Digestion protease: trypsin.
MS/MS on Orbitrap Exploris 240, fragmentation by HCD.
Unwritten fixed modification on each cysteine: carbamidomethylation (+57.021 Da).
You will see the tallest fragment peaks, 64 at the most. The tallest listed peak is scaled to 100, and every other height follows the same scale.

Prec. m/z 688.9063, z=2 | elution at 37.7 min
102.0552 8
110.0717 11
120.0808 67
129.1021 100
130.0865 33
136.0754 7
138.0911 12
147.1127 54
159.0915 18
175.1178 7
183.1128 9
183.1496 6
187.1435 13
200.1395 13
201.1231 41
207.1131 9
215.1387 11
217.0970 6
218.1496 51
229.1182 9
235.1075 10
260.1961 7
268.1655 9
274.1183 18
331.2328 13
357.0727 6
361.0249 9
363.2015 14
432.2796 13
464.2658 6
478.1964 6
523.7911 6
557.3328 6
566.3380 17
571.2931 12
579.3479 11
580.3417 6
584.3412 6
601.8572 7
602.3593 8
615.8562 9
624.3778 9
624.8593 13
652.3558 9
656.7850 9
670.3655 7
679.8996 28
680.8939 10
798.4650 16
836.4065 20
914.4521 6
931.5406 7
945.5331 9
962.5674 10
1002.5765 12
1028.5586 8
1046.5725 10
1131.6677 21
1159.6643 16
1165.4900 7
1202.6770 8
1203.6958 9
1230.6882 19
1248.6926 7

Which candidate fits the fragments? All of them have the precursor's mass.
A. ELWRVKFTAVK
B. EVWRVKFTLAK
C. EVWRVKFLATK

Candidate B, EVWRVKFTLAK. Matched b and y ions per candidate: 4 for A, 17 for B and 11 for C.

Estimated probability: 99%
Peak assignments:
a1+: 102.0552
imm. F: 120.0808
y1-H2O+: 129.1021
y1-NH3+: 130.0865
y1+: 147.1127
imm. W: 159.0915
TL-CO internal: 187.1435
y2-H2O+: 200.1395
a2+: 201.1231
TL internal: 215.1387
y2+: 218.1496
b2+: 229.1182
y3+: 331.2328
y4+: 432.2796
b7-H2O++: 464.2658
b8++: 523.7911
y9-NH3++: 566.3380
b4+: 571.2931
y5+: 579.3479
b9++: 580.3417
b10++: 615.8562
y10++: 624.3778
b5-H2O+: 652.3558
b5+: 670.3655
precursor-H2O++: 679.8996
b6+: 798.4650
b7+: 945.5331
b8-H2O+: 1028.5586
b8+: 1046.5725
y9-NH3+: 1131.6677
b9+: 1159.6643
b10+: 1230.6882